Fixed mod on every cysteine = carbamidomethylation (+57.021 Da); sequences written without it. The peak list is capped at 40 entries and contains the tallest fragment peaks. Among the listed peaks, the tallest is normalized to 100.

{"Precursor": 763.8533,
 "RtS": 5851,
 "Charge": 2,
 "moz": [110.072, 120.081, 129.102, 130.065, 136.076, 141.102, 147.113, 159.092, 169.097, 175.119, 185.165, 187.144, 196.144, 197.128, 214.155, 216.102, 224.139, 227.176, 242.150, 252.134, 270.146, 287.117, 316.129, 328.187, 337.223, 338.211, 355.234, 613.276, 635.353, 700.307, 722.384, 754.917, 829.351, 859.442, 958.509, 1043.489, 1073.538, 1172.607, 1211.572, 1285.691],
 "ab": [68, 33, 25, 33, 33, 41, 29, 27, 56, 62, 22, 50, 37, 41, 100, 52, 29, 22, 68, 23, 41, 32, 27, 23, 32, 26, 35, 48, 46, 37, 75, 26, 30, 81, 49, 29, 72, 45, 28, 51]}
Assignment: WEPATIESPQTHM
Estimated probability: 99%
Could also be: none
Mods: none; Elemental formula: C67H99N17O22S; Bonds covered: 6 of 12; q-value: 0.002; From protein: Carboxylesterase type B domain-containing protein (cest-25, Q9BL43); Protein positions: 505-517; Protein's organism: Caenorhabditis elegans; Precursor neutral mass: 1525.692 Da; Termini: one end was not made by the enzyme; Order not fixed by the main ion series: W1-E2, P3-A4, T5-I6, P9-T11, H12-M13
Fragment matches: 287.117 y2, 613.276 y5, 700.307 y6, 829.351 y7, 1043.489 y9, 1211.572 y11, 316.129 b2, 110.072 imm H, 159.092 imm W

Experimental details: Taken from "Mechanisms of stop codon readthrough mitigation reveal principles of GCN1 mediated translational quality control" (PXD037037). The study's record names Caenorhabditis elegans and Homo sapiens. The proteins underwent trypsin digestion. Precursors were fragmented using HCD; instrument: Q Exactive HF.